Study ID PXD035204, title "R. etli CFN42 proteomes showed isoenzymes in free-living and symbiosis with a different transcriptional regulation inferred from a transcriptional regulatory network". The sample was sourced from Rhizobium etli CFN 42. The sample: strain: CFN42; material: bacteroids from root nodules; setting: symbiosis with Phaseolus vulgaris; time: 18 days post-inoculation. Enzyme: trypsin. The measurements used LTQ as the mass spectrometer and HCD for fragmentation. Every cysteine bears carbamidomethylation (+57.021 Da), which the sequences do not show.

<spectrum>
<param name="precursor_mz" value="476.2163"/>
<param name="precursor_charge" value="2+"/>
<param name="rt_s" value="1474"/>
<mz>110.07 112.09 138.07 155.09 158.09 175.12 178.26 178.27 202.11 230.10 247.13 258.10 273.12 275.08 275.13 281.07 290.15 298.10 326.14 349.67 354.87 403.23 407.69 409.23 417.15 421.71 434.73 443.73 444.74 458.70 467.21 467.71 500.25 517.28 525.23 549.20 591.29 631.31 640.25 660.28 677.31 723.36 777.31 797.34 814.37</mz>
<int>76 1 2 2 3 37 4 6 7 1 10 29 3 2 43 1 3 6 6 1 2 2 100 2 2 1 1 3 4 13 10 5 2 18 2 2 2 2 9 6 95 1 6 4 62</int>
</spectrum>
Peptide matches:
* HHCNIDR (99%)
Monoisotopic mass: 950.4141 Da
Precursor mass error: +4.2 ppm
Explained intensity: 83%
Precursor neutral mass: 950.418 Da
Peptide ends: one end was not made by the enzyme
Labelled peaks: y1 at 175.12, y2 at 290.15, y3 at 403.23, y4 at 517.28, y5 at 677.31, y6 at 814.37, y6++ at 407.69, b2 at 275.13, b4 at 549.20, b6 at 777.31, y1-NH3 at 158.09, y2-NH3 at 273.12, y4-NH3 at 500.25, y5-NH3 at 660.28, y6-NH3 at 797.34, b3-H2O at 417.15, a2 at 247.13, parent-H2O++ at 467.21, parent-NH3++ at 467.71, CN internal at 275.08, HC internal at 298.10, HCNI internal at 525.23, imm(H) at 110.07, imm(R-NH3) at 112.09